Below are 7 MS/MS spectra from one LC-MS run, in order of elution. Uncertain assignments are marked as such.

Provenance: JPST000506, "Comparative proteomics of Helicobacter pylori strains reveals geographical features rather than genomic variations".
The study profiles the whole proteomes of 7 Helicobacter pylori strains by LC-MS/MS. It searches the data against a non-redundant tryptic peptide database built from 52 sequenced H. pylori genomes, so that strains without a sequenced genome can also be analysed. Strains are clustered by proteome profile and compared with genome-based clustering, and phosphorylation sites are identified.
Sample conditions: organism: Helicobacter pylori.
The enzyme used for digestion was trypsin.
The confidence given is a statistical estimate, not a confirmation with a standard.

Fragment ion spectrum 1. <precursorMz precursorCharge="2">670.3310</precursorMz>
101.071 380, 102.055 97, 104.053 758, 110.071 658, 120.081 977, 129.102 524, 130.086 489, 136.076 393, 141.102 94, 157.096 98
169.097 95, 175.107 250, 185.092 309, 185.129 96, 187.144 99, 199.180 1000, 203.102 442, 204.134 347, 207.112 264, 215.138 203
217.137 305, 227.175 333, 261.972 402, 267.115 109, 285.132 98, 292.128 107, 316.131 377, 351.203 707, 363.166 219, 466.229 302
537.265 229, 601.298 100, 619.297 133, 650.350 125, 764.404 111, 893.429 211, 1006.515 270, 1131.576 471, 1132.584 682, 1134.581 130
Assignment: unidentified

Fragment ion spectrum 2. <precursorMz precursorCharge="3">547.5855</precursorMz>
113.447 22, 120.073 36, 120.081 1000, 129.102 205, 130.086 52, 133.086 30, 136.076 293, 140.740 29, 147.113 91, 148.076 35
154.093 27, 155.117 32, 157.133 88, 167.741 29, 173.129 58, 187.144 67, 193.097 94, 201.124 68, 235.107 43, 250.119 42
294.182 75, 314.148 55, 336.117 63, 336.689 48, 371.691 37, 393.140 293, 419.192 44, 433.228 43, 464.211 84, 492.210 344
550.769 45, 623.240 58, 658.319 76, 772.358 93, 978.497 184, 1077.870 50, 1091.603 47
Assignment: (+57.02)-YDGVMFVNYSNFK
Confidence: fair
Also possible: none in contention
Peak labels: F immonium at 120.081, y1-H2O at 129.102, y1-NH3 at 130.086, Y immonium at 136.076, y1 at 147.113, a1 at 193.097, y2 at 294.182, b2 at 336.117, b3 at 393.140, a4 at 464.211, b4 at 492.210, b5 at 623.240, y5 at 658.319, y6 at 772.358

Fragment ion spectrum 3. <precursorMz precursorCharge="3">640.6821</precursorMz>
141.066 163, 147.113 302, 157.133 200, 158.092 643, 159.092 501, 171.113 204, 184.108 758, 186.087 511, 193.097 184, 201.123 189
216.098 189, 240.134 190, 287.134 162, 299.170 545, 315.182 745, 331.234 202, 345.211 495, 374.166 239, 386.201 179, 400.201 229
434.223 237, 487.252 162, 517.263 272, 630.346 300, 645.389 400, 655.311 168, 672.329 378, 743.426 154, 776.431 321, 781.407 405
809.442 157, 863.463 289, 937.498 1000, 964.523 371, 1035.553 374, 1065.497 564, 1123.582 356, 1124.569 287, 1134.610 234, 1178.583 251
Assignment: NALSSQAIVATSMSNLALK selected as M+1
Confidence: firm
Also possible: none in contention
Molecular formula: C81H143N23O28S
Calculated monoisotopic mass: 1918.0194 Da
Share of listed intensity explained: 51%
Peak labels: y1 at 147.113, a2 at 158.092, VA internal at 171.113, b2 at 186.087, LS internal at 201.123, SQ internal at 216.098, SQA internal at 287.134, b3 at 299.170, y3 at 331.234, SSQA internal at 374.166, b4 at 386.201, y6 at 645.389, b7-NH3 at 655.311, b7 at 672.329, y7 at 776.431, y8 at 863.463, b10-H2O at 937.498, y9 at 964.523, y10 at 1035.553, y11 at 1134.610

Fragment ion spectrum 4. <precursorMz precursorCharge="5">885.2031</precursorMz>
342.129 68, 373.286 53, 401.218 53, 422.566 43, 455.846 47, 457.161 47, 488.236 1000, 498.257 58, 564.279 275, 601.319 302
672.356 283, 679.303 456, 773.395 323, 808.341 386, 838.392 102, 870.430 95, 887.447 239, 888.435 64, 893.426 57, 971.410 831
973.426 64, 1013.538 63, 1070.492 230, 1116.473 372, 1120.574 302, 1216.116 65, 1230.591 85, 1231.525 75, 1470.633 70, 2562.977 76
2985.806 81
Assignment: VEMNHQVYDIETMLADSAFREHEEEQDSSLNTALPEDK selected as M+1
Confidence: tentative
Also possible: none in contention
Peak labels: PED internal at 342.129, y4 at 488.236, y5 at 601.319, y6 at 672.356, y7 at 773.395, b7 at 838.392, y8-NH3 at 870.430, y8 at 887.447, b9 at 1116.473

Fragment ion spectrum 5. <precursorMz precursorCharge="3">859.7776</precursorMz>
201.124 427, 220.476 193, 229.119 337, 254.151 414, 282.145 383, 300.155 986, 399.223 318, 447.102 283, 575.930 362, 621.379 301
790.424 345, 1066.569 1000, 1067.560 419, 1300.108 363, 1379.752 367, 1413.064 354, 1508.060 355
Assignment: EVAVLGGGDTAVEEAIYLANIC(+57.02)K(+57.02)K
Confidence: speculative
Also possible: none in contention
Peak labels: a2 at 201.124, b2 at 229.119, b3-H2O at 282.145, b3 at 300.155, b4 at 399.223, y6 at 790.424, y8 at 1066.569

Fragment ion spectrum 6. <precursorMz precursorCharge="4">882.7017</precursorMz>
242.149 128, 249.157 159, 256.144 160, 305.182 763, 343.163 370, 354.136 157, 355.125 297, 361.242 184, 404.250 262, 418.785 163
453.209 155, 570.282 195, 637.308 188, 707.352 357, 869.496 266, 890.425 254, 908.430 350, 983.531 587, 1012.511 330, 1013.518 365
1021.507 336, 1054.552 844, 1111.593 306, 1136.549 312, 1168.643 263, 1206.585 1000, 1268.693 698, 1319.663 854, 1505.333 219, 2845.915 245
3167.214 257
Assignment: (+57.02)-GVENIHNSINALQQDVQDNLTIANHSLQVSAK
Confidence: tentative
Also possible: none in contention
Peak labels: LQ internal at 242.149, y3 at 305.182, b3 at 343.163, y4 at 404.250, b5 at 570.282, b6 at 707.352, y8 at 869.496, b8-H2O at 890.425, b8 at 908.430, y9 at 983.531, b9 at 1021.507, y10 at 1054.552, b11 at 1206.585, y12 at 1268.693, b12 at 1319.663

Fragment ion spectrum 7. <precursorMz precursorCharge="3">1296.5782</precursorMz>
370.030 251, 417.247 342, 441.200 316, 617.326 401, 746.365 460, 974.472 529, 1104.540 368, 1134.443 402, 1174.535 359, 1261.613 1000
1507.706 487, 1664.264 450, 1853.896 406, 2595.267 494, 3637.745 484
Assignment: APTTENFSSDNPLADEPDLDYANM(+15.99)SAEEVEAEIER selected as M+2
Confidence: speculative
Also possible: APTTENFSSDNPLADEPDLDYSNMSAEEVEAEIER selected as M+2 (speculative)
Peak labels (top candidate): y3 at 417.247, PDLD internal at 441.200, y5 at 617.326, y6 at 746.365, y8 at 974.472, y11 at 1261.613